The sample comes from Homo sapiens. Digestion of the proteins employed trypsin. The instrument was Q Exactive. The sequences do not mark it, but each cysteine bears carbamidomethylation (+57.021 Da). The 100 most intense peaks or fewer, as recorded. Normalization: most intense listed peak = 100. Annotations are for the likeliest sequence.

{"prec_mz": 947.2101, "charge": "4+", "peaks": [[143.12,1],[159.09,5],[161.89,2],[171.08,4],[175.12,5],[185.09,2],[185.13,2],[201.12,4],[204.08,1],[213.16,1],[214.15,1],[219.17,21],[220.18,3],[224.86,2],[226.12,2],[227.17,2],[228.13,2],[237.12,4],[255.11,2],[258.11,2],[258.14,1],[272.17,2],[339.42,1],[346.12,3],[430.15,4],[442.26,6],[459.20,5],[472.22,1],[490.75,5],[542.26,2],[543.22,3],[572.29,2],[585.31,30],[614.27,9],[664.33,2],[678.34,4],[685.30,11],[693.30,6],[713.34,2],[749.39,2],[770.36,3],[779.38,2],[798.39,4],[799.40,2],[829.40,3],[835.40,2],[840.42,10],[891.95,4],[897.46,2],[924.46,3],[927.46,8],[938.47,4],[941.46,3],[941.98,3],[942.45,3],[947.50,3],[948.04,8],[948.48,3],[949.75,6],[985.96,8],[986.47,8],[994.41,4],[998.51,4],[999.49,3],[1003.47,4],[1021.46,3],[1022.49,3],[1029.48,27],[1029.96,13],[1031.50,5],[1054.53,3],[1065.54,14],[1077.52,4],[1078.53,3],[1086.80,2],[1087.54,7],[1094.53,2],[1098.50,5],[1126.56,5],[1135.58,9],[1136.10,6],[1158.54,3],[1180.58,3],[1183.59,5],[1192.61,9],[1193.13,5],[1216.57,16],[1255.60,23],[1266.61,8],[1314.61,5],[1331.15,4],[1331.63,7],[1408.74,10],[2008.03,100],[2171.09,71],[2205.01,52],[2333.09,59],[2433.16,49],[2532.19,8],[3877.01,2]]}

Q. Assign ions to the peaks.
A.
2333.09,y19
2205.01,y18
585.31,b4
1029.48,y17++
1255.60,b11
1216.57,y20++
1065.54,b19++
840.42,b7
927.46,b8
985.96,y16++
693.30,y5
1126.56,b10
175.12,y1
159.09,imm W
490.75,b9-H2O++
998.51,b9
994.41,y7
1158.54,y19-NH3++
829.40,y29++++
542.26,internal PASSAQ
472.22,b3

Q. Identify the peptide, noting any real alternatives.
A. RWEIPASSAQEVVQFSASRPGFLTFWDQCTER - confident